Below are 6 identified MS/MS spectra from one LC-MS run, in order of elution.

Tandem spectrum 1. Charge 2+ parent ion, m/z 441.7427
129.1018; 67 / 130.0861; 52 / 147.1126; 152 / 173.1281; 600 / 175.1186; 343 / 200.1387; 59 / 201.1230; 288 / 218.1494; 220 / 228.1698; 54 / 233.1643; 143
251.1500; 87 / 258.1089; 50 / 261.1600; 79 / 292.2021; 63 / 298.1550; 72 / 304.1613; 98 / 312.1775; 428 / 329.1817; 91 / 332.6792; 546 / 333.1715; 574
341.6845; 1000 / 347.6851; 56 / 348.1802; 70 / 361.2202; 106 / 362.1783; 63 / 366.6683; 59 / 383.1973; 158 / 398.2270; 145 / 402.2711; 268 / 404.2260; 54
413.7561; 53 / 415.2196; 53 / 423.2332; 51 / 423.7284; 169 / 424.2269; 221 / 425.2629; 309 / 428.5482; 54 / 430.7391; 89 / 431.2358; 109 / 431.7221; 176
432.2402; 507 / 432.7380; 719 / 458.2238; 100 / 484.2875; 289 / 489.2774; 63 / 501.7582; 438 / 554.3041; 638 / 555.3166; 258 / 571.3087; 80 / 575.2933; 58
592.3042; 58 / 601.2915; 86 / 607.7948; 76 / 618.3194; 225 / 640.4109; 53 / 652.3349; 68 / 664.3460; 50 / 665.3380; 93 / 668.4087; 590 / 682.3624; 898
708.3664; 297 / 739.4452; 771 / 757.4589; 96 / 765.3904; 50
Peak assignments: a2 173.1281, y1 175.1186, b2 201.1230, int(LH) 251.1500, int(QE) 258.1089, y2 312.1775, b3 329.1817, y5-H2O++ 332.6792, y5-NH3++ 333.1715, y5++ 341.6845, y6++ 398.2270, y3 425.2629, precursor-H2O++ 432.7380, b4 458.2238, y4 554.3041, b5 571.3087, y5-H2O 664.3460, y5-NH3 665.3380, y5 682.3624, b6 708.3664
Sequences that fit:
  SLQELHR (99%)
Order taken from the database: none

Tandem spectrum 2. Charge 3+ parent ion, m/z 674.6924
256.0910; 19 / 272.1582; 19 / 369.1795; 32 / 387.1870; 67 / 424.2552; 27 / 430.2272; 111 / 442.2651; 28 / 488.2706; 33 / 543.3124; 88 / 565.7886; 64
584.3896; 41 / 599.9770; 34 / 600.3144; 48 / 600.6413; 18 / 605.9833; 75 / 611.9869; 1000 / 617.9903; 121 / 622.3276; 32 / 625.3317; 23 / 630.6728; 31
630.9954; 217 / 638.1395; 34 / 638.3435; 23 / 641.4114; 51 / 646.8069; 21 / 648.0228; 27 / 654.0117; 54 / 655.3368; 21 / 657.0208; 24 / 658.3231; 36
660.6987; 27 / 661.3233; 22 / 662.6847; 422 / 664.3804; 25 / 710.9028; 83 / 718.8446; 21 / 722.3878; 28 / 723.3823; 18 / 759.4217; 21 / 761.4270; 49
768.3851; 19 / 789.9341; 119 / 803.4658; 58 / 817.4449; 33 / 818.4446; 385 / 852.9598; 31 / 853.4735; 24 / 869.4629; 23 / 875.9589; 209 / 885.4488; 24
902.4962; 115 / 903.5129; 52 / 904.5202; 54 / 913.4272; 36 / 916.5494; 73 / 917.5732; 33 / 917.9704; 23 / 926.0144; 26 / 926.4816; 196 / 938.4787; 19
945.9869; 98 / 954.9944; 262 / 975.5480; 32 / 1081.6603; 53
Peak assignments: b3 272.1582, b4-H2O 369.1795, b4 387.1870, y5 584.3896, y18+++ 617.9903, y6 641.4114, y13++ 710.9028, y14++ 761.4270, y15++ 789.9341, y16++ 818.4446, y17++ 875.9589, y18-NH3++ 917.9704, y18++ 926.4816, b19++ 938.4787, y19-H2O++ 945.9869, y19++ 954.9944
Sequences that fit:
  IGTDGGTGYVLEFAGPAIRK (99%)
Order taken from the database: G8-A14, P16-R19

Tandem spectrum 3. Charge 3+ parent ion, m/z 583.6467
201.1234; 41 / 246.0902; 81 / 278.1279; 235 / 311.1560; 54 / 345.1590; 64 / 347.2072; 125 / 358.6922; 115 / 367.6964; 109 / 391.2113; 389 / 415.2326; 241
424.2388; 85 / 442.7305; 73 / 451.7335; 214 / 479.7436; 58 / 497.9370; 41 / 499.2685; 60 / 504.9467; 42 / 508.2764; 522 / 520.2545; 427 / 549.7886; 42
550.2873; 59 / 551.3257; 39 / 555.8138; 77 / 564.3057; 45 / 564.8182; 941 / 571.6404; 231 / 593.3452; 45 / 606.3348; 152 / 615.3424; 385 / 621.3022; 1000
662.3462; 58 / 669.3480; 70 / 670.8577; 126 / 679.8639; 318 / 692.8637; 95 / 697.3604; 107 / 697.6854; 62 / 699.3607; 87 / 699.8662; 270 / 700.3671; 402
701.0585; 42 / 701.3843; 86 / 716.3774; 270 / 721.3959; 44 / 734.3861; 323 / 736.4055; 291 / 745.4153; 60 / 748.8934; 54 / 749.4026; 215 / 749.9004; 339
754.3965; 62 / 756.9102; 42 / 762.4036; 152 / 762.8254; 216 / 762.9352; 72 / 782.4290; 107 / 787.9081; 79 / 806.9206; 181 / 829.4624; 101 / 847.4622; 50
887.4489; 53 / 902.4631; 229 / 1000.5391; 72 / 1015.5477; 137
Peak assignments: y2 278.1279, y5++ 311.1560, b3 347.2072, y6-H2O++ 358.6922, y6++ 367.6964, y3 391.2113, y7-H2O++ 415.2326, y7++ 424.2388, b8-H2O++ 442.7305, b8++ 451.7335, b9-H2O++ 499.2685, b9++ 508.2764, y4 520.2545, b10-H2O++ 555.8138, b10++ 564.8182, b11-H2O++ 606.3348, b11++ 615.3424, y5 621.3022, int(PLDTEL) 669.3480, b12-H2O++ 670.8577, b12++ 679.8639, y12-H2O++ 692.8637, y6-H2O 716.3774, y6 734.3861, b13++ 736.4055, y13-H2O++ 756.9102, b14++ 787.9081, y7-H2O 829.4624, y7 847.4622, b8 902.4631, b9 1015.5477
Sequences that fit:
  FAKPLDTELLTEICR (99%)
Order taken from the database: F1-K3, P4-E8

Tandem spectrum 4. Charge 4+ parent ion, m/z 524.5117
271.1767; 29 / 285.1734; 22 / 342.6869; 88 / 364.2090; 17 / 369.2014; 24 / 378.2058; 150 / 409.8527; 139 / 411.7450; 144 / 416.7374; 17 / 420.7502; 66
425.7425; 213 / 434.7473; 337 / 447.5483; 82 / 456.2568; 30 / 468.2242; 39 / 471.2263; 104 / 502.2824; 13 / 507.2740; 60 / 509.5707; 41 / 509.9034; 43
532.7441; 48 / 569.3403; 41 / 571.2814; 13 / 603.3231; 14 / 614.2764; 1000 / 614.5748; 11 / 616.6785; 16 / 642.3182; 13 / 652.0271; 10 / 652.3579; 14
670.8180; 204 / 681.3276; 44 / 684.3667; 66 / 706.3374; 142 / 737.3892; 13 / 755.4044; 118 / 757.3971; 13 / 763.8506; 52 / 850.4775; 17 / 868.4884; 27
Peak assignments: b5++ 285.1734, b6++ 342.6869, b7-H2O++ 369.2014, b7++ 378.2058, y9+++ 409.8527, b8-H2O++ 425.7425, b8++ 434.7473, y10+++ 447.5483, b4 456.2568, y7++ 468.2242, y11+++ 471.2263, b9-H2O++ 507.2740, y12+++ 509.5707, y12+++ isotope 509.9034, y8++ 532.7441, b5 569.3403, y9++ 614.2764, y10++ 670.8180, b6 684.3667, y11++ 706.3374, b7-H2O 737.3892, b7 755.4044, y12++ 763.8506, b8-H2O 850.4775, b8 868.4884
Sequences that fit:
  LRGELDALYEAMDRWEK (90%)
Order taken from the database: L1-E4, A11-K17

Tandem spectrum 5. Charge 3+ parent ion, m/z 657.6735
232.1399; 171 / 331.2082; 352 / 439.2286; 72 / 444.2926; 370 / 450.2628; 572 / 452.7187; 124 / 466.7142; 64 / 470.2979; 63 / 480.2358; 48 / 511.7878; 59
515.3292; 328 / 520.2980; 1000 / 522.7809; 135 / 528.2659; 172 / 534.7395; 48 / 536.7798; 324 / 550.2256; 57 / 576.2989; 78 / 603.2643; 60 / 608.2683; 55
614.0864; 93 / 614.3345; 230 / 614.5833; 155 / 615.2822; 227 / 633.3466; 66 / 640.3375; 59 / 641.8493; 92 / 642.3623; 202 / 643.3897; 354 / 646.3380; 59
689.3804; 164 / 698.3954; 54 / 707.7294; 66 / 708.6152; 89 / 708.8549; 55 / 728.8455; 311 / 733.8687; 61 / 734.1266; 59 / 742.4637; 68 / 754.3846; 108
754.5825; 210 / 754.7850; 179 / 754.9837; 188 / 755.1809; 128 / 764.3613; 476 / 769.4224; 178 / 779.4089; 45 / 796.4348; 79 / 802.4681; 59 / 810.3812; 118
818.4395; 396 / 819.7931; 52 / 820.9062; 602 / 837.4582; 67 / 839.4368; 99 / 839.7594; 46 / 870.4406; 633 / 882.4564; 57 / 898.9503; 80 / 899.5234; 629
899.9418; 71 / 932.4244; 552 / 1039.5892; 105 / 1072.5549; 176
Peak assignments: y2 232.1399, y3 331.2082, y4 444.2926, b9++ 466.7142, y10-NH3++ 511.7878, y5 515.3292, y10++ 520.2980, b12++ 615.2822, y6 643.3897, b14++ 728.8455, b15++ 764.3613, b16++ 820.9062, b17++ 870.4406, b18++ 898.9503, b9 932.4244, y10 1039.5892
Sequences that fit:
  GAGAYDHFIPEAVQALVGR (90%)
Order taken from the database: G1-I9, P10-A12

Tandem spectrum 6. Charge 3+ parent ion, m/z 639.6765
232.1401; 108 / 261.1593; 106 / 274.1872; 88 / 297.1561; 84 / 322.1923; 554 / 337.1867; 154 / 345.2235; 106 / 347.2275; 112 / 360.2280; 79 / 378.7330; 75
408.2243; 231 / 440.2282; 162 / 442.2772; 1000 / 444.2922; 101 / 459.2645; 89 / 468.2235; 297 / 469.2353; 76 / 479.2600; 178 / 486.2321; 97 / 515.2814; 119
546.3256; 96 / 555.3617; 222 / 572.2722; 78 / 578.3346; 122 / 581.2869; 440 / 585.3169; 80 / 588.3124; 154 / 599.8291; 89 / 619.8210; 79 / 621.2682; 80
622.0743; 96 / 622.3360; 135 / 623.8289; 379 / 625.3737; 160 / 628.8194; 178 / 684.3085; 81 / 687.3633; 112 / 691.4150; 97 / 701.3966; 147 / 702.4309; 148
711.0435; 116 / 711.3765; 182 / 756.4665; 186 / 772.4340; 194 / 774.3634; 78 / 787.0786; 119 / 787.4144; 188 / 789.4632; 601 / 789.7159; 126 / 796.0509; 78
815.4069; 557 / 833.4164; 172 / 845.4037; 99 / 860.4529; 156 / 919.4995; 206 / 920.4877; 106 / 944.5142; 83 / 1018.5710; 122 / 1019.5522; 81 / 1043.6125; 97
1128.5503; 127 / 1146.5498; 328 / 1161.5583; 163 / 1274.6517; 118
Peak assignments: int(PGAA) 297.1561, y7++ 322.1923, y3 347.2275, y8++ 378.7330, y6 546.3256, b11-H2O++ 572.2722, b11++ 581.2869, y7-H2O 625.3737, b12-H2O++ 628.8194, b7-H2O 711.3765, y8 756.4665, y10 944.5142, b11 1161.5583, b12 1274.6517
Sequences that fit:
  KIGSIDDLMGMIPGAASLK (90%)
Order taken from the database: K1-M9, G10-M11, G14-A16, S17-K19

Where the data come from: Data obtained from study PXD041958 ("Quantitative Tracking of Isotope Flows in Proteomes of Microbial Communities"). Conditions of this sample: organism: acid mine drainage microbial community; material: biofilm; time: time point 0; setting: laboratory bioreactor, 40 °C, aerobic. Digestion enzyme: trypsin. Mass spectrometer LTQ Orbitrap Velos, fragmentation CID.